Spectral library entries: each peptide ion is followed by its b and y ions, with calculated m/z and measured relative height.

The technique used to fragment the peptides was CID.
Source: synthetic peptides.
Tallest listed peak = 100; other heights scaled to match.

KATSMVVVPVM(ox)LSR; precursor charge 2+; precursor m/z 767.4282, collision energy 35
Ion at 262.151, int. 1 y2+
Ion at 301.187, int. 2 b3+
Ion at 359.202, int. 1 b7++
Ion at 375.235, int. 1 y3+
Ion at 388.219, int. 1 b4+
Ion at 409.234, int. 1 y7++
Ion at 457.262, int. 1 b9++
Ion at 508.302, int. 1 y9++
Ion at 519.260, int. 11 b5+
Ion at 522.270, int. 2 y4+
Ion at 580.314, int. 1 b11++
Ion at 617.338, int. 2 y11++
Ion at 618.328, int. 29 b6+
Ion at 621.339, int. 2 y5+
Ion at 680.372, int. 1 b13++
Ion at 703.381, int. 3 y13++
Ion at 717.396, int. 36 b7+
Ion at 718.392, int. 100 y6+
Ion at 816.465, int. 51 b8+
Ion at 817.460, int. 70 y7+
Ion at 913.518, int. 1 b9+
Ion at 916.528, int. 73 y8+
Ion at 1012.586, int. 1 b10+
Ion at 1015.597, int. 42 y9+
Ion at 1146.637, int. 11 y10+
Ion at 1159.621, int. 1 b11+
Ion at 1233.669, int. 7 y11+
Ion at 1272.705, int. 1 b12+
Ion at 1334.717, int. 9 y12+
Ion at 1359.737, int. 2 b13+
Ion at 1405.754, int. 7 y13+

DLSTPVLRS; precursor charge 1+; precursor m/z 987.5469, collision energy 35
Ion at 316.150, int. 1 b3+
Ion at 375.235, int. 1 y3+
Ion at 417.198, int. 1 b4+
Ion at 474.303, int. 1 y4+
Ion at 514.251, int. 1 b5+
Ion at 571.356, int. 4 y5+
Ion at 613.319, int. 1 b6+
Ion at 672.404, int. 3 y6+
Ion at 726.403, int. 1 b7+
Ion at 759.436, int. 3 y7+
Ion at 872.520, int. 100 y8+
Ion at 882.504, int. 19 b8+

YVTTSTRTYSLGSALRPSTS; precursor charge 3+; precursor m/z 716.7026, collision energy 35
Ion at 207.098, int. 1 y2+
Ion at 263.139, int. 2 b2+
Ion at 274.145, int. 1 y5++
Ion at 294.130, int. 1 y3+
Ion at 364.187, int. 1 b3+
Ion at 366.206, int. 1 y7++
Ion at 391.182, int. 15 y4+
Ion at 405.211, int. 1 b7++
Ion at 409.722, int. 1 y8++
Ion at 438.233, int. 2 y9++
Ion at 455.735, int. 1 b8++
Ion at 465.234, int. 1 b4+
Ion at 494.775, int. 1 y10++
Ion at 537.267, int. 2 b9++
Ion at 538.291, int. 2 y11++
Ion at 547.283, int. 12 y5+
Ion at 552.266, int. 1 b5+
Ion at 580.783, int. 2 b10++
Ion at 619.822, int. 6 y12++
Ion at 637.325, int. 3 b11++
Ion at 653.314, int. 2 b6+
Ion at 660.367, int. 20 y6+
Ion at 665.836, int. 7 b12++
Ion at 670.346, int. 2 y13++
Ion at 709.352, int. 1 b13++
Ion at 731.405, int. 6 y7+
Ion at 744.870, int. 10 b14++
Ion at 748.397, int. 2 y14++
Ion at 798.921, int. 2 y15++
Ion at 801.412, int. 11 b15++
Ion at 809.415, int. 1 b7+
Ion at 818.437, int. 7 y8+
Ion at 842.437, int. 3 y16++
Ion at 875.458, int. 13 y9+
Ion at 879.463, int. 100 b16++
Ion at 892.961, int. 3 y17++
Ion at 910.463, int. 2 b8+
Ion at 927.989, int. 1 b17++
Ion at 943.484, int. 30 y18++
Ion at 971.505, int. 4 b18++
Ion at 988.542, int. 2 y10+
Ion at 993.019, int. 1 y19++
Ion at 1022.029, int. 5 b19++
Ion at 1073.526, int. 2 b9+
Ion at 1075.574, int. 2 y11+
Ion at 1160.558, int. 1 b10+
Ion at 1238.638, int. 1 y12+
Ion at 1273.642, int. 1 b11+
Ion at 1330.664, int. 1 b12+
Ion at 1339.685, int. 1 y13+
Ion at 1488.733, int. 1 b14+

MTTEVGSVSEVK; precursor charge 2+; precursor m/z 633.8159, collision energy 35
Ion at 233.095, int. 7 b2+
Ion at 246.181, int. 5 y2+
Ion at 334.143, int. 1 b3+
Ion at 375.224, int. 6 y3+
Ion at 402.727, int. 1 y8++
Ion at 462.256, int. 19 y4+
Ion at 463.186, int. 14 b4+
Ion at 517.772, int. 15 y10++
Ion at 561.324, int. 7 y5+
Ion at 562.254, int. 30 b5+
Ion at 568.296, int. 3 y11++
Ion at 619.276, int. 6 b6+
Ion at 648.356, int. 15 y6+
Ion at 705.378, int. 100 y7+
Ion at 706.308, int. 21 b7+
Ion at 804.446, int. 39 y8+
Ion at 805.376, int. 16 b8+
Ion at 892.408, int. 4 b9+
Ion at 933.489, int. 13 y9+
Ion at 1021.451, int. 3 b10+
Ion at 1034.536, int. 37 y10+
Ion at 1120.519, int. 9 b11+
Ion at 1135.584, int. 5 y11+